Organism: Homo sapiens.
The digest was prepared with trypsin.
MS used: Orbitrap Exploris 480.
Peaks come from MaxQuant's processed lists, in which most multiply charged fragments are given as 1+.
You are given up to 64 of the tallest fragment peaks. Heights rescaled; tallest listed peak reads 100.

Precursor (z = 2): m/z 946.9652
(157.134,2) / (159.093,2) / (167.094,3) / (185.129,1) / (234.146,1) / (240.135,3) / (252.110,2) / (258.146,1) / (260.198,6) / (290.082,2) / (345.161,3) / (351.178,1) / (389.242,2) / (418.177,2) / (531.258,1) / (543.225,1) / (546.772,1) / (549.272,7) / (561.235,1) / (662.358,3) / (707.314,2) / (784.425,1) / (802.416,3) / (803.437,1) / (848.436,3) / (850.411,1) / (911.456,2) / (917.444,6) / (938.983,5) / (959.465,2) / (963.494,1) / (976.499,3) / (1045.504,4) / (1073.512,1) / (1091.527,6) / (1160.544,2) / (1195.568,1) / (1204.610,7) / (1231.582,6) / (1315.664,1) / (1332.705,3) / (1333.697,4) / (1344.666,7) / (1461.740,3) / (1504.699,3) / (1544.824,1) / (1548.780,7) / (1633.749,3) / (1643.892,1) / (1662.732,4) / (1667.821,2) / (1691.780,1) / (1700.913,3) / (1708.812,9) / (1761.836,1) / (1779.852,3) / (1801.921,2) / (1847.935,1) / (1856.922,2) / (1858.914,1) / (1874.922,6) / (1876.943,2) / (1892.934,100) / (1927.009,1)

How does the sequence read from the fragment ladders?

The neutral mass is 1891.916 Da for the 2+ precursor at m/z 946.9652.

Reading the y ions from the C-terminus, with water plus a proton (19.018) as the start:
y2 260.198: +241.180 = a gap that fits K + L/I (order open)
y3 389.242: +129.044 = E
y4 549.272: +160.030 = C(+57.02)
y5 662.358: +113.086 = L/I
y6 848.436: +186.078 = W
y7 976.499: +128.063 = Q
y8 1091.527: +115.028 = D
y9 1204.610: +113.083 = L/I
y10 1332.705: +128.095 = K
y11 1461.740: +129.035 = E
y12 1548.780: +87.040 = S
y13 1708.812: +160.032 = C(+57.02)
From the last y ion up to MH+: 184.11 = a gap that fits A + L/I (order open)

We read the b series from the N-terminus, starting from a proton (1.007):
b2 185.129: +184.122 = a gap that fits A + L/I (order open)
b3 345.161: +160.032 = C(+57.02)
b5 561.235: +216.074 = a gap that fits D + T, or E + S (order open)
b7 802.416: +241.181 = a gap that fits K + L/I (order open)
b8 917.444: +115.028 = D
b9 1045.504: +128.060 = Q
b10 1231.582: +186.078 = W
b11 1344.666: +113.084 = L/I
b12 1504.699: +160.033 = C(+57.02)
b13 1633.749: +129.050 = E
b14 1761.836: +128.087 = K
The whole peptide (MH+ - H2O) lies 113.08 above the last b ion, matching L/I

Combined: {184.122}C(+57.02)SEKLDQWLC(+57.02)EKL. These steps give only the mass of each gap. Mass does not tell L from I, so L stands for either.

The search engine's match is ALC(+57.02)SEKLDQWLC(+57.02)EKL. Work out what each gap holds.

The gap of 184.122 is AL, calculated 184.121.
Its calculated mass is 1891.917 Da, and the precursor gives 1891.916.

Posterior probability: 99%
Marked peaks: 157.134 (a2), 159.093 (immonium W), 185.129 (b2), 240.135 (internal EK-H2O), 258.146 (internal EK), 260.198 (y2), 290.082 (internal C(+57.02)E), 345.161 (b3), 389.242 (y3), 418.177 (internal C(+57.02)EK), 531.258 (y4-H2O), 543.225 (b5-H2O), 549.272 (y4), 561.235 (b5), 662.358 (y5), 802.416 (b7), 848.436 (y6), 911.456 (y14 2+), 917.444 (b8), 959.465 (y7-NH3), 976.499 (y7), 1045.504 (b9), 1073.512 (y8-H2O), 1091.527 (y8), 1204.610 (y9), 1231.582 (b10), 1332.705 (y10), 1344.666 (b11), 1461.740 (y11), 1504.699 (b12), 1548.780 (y12), 1633.749 (b13), 1691.780 (y13-NH3), 1708.812 (y13), 1761.836 (b14), 1892.934 (prec)